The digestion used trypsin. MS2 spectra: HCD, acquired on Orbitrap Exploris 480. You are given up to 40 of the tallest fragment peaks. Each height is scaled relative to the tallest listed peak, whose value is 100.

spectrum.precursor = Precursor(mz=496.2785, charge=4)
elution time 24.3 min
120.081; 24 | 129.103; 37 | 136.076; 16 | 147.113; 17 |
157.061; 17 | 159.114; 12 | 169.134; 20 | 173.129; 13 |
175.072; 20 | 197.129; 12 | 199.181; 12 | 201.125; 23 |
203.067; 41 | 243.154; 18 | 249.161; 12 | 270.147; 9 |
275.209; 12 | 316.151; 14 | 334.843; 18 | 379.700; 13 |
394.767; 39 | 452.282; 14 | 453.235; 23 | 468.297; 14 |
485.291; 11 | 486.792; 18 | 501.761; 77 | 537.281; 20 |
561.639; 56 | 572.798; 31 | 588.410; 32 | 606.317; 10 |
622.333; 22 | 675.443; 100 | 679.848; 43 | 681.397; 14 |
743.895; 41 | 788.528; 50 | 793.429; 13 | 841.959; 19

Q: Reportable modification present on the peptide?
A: No reportable modification.

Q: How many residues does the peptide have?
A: Number of residues: 19.

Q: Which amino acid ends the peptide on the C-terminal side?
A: Arginine, i.e. R.

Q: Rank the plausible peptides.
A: ISVPVKDVAAPFGTDGRPR
Confidence in the match: 99%

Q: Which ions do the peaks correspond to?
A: 501.761 = y9^2; 561.639 = y16^3; 679.848 = y13^2; 743.895 = y14^2; 572.798 = y11^2; 120.081 = imm F; 201.125 = b2; 453.235 = y8^2; 622.333 = y12^2; 537.281 = y10^2; 169.134 = internal VP-CO; 841.959 = y16^2; 243.154 = y4^2; 334.843 = y9^3; 793.429 = y15^2; 379.700 = y7^2; 173.129 = a2; 197.129 = internal VP; 485.291 = y4

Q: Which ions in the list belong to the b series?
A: b2.

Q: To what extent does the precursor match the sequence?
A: With a calculated m/z of 496.2759, the error comes to +5.2 ppm.